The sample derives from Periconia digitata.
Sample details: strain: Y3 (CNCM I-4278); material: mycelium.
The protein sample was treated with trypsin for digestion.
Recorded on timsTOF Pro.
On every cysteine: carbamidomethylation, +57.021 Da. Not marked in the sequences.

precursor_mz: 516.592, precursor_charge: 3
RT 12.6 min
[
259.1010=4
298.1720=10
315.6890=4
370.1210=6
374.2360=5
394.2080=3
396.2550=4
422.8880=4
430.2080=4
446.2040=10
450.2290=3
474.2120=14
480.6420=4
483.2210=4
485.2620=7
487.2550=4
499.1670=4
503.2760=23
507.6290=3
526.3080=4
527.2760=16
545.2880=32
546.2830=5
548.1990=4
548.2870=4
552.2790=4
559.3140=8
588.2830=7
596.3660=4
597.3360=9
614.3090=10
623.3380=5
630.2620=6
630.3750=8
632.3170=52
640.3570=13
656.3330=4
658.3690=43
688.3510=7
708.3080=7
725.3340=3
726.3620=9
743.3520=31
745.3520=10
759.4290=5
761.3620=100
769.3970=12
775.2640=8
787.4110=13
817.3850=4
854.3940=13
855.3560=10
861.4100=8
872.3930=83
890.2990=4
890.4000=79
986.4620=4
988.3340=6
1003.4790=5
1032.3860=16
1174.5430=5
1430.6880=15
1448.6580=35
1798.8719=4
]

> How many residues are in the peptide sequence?
Peptide length = 13 residues.

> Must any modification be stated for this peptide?
No, nothing to report.

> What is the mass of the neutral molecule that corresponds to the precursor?
It is 1546.754 Da, since (m/z − 1.00728) × 3 gives that value.

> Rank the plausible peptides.
#1 VKETSIEEEELNK [0.99]

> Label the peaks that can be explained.
374.24 [y3+] | 503.28 [y4+] | 632.32 [y5+] | 761.36 [y6+] | 890.40 [y7+] | 1003.48 [y8+] | 545.29 [b5+] | 658.37 [b6+] | 787.41 [b7+] | 394.21 [b7++] | 1174.54 [b10+] | 485.26 [y4-H2O+] | 614.31 [y5-H2O+] | 743.35 [y6-H2O+] | 872.39 [y7-H2O+] | 986.46 [y8-NH3+] | 1430.69 [y12-H2O+] | 527.28 [b5-H2O+] | 640.36 [b6-H2O+] | 769.40 [b7-H2O+] | 630.38 [a6+]

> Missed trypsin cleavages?
The peptide has 1, after K2.